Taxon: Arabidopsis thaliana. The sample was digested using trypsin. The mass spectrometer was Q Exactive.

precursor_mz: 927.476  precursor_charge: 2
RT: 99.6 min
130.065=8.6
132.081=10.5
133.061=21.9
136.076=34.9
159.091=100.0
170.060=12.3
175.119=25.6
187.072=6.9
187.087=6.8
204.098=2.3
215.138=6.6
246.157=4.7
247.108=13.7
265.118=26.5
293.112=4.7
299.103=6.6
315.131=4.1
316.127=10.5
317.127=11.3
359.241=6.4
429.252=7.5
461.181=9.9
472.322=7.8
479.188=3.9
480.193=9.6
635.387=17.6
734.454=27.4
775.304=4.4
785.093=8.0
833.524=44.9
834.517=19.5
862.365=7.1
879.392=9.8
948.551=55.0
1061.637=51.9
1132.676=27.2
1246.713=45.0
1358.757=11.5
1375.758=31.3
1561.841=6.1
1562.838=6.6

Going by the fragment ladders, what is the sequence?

Precursor record: m/z 927.476 | charge 2+ | neutral mass 1852.937 Da.

Here is the y series, read from the C-terminus and starting from water plus a proton (19.018):
y1 175.119: +156.101 = R
y2 246.157: +71.038 = A
y3 359.241: +113.084 = L/I
y4 472.322: +113.081 = L/I
y5 635.387: +163.065 = Y
y6 734.454: +99.067 = V
y7 833.524: +99.070 = V
y8 948.551: +115.027 = D
y9 1061.637: +113.086 = L/I
y10 1132.676: +71.039 = A
y11 1246.713: +114.037 = N
y12 1375.758: +129.045 = E
y13 1561.841: +186.083 = W
Gap between the last y ion and the whole peptide (MH+): 292.10 = a mass that would fit E + Y

Starting from a proton (1.007), the b series reads from the N-terminus:
b2 293.112: +292.105 = a mass that would fit E + Y
b3 479.188: +186.076 = W

Putting the steps together: {292.105}WENALDVVYLLAR. This is not a full sequence. L = Leu or Ile.

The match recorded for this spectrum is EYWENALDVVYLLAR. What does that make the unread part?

EY weighs 292.106, for the gap of 292.105.
Its calculated mass is 1852.936 Da, and the precursor gives 1852.937.

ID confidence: 0.99
Fragment ions: 136.076 -> imm(Y); 159.091 -> imm(W); 175.119 -> y1+; 246.157 -> y2+; 265.118 -> a2+; 293.112 -> b2+; 315.131 -> int. ENA; 316.127 -> int. WE; 359.241 -> y3+; 461.181 -> b3-H2O+; 472.322 -> y4+; 479.188 -> b3+; 635.387 -> y5+; 734.454 -> y6+; 775.304 -> b6-H2O+; 833.524 -> y7+; 948.551 -> y8+; 1061.637 -> y9+; 1132.676 -> y10+; 1246.713 -> y11+; 1375.758 -> y12+; 1561.841 -> y13+; 1562.838 -> y13+ isotope